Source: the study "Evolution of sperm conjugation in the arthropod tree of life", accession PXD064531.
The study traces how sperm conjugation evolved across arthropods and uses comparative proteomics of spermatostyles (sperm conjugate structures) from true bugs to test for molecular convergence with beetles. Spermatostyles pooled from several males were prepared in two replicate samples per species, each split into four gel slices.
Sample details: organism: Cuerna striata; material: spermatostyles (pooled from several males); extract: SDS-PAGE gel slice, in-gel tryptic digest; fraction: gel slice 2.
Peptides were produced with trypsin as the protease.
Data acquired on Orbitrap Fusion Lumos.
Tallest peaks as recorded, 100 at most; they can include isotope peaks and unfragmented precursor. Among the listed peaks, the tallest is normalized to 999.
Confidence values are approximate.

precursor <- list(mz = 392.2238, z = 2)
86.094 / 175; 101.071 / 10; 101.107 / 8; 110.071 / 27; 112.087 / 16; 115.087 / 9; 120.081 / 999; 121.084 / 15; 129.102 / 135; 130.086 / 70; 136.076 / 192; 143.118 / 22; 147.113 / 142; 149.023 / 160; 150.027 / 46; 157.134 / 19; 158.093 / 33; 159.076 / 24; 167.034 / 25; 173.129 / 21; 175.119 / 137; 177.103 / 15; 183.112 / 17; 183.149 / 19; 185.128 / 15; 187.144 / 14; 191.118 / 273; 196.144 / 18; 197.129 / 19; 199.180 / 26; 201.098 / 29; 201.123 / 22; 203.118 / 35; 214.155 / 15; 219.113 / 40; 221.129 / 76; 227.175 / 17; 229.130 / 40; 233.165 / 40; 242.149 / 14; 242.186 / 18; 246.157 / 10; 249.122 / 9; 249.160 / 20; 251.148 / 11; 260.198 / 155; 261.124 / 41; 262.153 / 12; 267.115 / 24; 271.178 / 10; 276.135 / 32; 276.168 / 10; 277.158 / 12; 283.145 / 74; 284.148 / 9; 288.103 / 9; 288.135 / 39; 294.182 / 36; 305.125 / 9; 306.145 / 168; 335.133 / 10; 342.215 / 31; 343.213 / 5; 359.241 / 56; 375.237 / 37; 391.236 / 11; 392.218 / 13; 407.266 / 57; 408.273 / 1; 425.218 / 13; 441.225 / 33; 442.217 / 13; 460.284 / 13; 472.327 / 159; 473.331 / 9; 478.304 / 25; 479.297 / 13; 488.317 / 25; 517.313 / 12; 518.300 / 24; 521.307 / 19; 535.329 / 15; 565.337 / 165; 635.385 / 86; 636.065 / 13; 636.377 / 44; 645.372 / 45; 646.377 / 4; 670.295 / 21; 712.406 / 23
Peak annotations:
* 101.11 = immonium K
* 120.08 = immonium F
* 121.08 = immonium F iso1
* 129.10 = y_1-H2O
* 130.09 = y_1-NH3
* 147.11 = y_1
* 159.08 = int. SA
* 191.12 = a_2
* 219.11 = b_2
* 242.19 = y_2-H2O
* 260.20 = y_2
* 288.14 = b_3-H2O
* 306.15 = b_3
* 407.27 = y_3
* 408.27 = y_3 iso1
* 478.30 = y_4
* 565.34 = y_5
* 712.41 = y_6
Candidate sequences:
#1 AFSAFLK [0.99]
Calculated mass: 782.4327 Da; Intensity explained: 50%; Backbone bonds with an ion: 6 of 6; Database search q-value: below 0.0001; Source protein: 40S ribosomal protein S19 (g.37770, A0A1B6FS24); Protein positions: 17-23; Neutral mass: 782.433 Da; Order taken from the database: none